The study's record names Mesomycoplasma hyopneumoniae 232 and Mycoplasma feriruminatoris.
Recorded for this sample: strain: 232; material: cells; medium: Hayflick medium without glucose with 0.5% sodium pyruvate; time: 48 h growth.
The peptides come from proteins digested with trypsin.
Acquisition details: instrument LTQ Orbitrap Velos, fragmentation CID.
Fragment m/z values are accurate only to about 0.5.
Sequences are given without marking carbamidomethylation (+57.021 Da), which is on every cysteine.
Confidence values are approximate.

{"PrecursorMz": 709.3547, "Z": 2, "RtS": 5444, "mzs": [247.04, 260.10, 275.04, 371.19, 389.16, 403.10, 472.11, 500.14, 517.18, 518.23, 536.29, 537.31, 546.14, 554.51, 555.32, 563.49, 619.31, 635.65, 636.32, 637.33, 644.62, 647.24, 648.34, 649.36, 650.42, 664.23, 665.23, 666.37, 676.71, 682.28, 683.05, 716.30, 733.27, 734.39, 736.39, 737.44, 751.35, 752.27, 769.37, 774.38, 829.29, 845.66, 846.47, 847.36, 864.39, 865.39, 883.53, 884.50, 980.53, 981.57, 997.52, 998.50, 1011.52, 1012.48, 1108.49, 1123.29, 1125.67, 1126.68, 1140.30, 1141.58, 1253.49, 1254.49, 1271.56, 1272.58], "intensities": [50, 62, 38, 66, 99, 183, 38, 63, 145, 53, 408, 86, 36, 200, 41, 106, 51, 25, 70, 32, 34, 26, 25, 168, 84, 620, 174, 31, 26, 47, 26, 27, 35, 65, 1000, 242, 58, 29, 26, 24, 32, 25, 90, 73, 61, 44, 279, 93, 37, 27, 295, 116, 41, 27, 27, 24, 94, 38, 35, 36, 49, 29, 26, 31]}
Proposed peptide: EYQNFSIFEIK
Confidence: near certain, 99%
Mods: none
Chemical formula: C67H96N14O20
Calculated mass: 1416.6925 Da
Bonds covered: 8 of 10
From protein: lipoate--protein ligase (lplA, Q600Y0)
Organism: Mesomycoplasma hyopneumoniae
Residues the ladder does not order: E1-Y2, I10-K11
Fragment assignments: 260.10 [y(2)]; 389.16 [y(3)]; 536.29 [y(4)]; 649.36 [y(5)]; 736.39 [y(6)]; 883.53 [y(7)]; 997.52 [y(8)]; 1125.67 [y(9)]; 563.49 [y(9) 2+]; 682.28 [b(5)]; 769.37 [b(6)]; 371.19 [y(3)-H2O]; 980.53 [y(8)-NH3]; 1108.49 [y(9)-NH3]; 554.51 [y(9)-H2O 2+]; 275.04 [b(2)-H2O]; 403.10 [b(3)-H2O]; 517.18 [b(4)-H2O]; 664.23 [b(5)-H2O]; 751.35 [b(6)-H2O]; 864.39 [b(7)-H2O]; 1011.52 [b(8)-H2O]; 1253.49 [b(10)-H2O]; 537.31 [y(4) isotope]; 650.42 [y(5) isotope]; 737.44 [y(6) isotope]; 884.50 [y(7) isotope]; 981.57 [y(8)-NH3 isotope]; 998.50 [y(8) isotope]; 1126.68 [y(9) isotope]